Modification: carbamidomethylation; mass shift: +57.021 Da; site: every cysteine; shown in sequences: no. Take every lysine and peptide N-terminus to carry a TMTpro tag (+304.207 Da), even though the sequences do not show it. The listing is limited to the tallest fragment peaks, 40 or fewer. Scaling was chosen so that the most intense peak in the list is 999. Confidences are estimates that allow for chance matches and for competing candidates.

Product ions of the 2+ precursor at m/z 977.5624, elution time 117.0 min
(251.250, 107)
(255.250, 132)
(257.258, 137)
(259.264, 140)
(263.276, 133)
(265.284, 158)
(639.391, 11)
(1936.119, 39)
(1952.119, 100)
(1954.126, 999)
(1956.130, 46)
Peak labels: y3 at 639.391, precursor at 1954.126
Ranking:
* QTGQILLEQMGK (prob. 60%)
Observed mass: 1953.110 Da

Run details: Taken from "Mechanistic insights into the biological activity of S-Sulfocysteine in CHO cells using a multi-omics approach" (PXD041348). The origin of the sample is Cricetulus griseus. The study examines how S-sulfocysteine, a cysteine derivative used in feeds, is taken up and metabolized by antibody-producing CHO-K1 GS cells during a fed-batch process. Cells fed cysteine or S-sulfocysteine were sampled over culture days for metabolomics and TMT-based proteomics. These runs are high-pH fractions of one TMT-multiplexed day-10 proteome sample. The sample: run type: fraction series; strain: CHO-K1 GS; material: cells; extract: tryptic peptides, high pH reversed-phase fraction; fraction: fraction 3. Proteins were proteolysed with trypsin. Instrument: timsTOF Pro.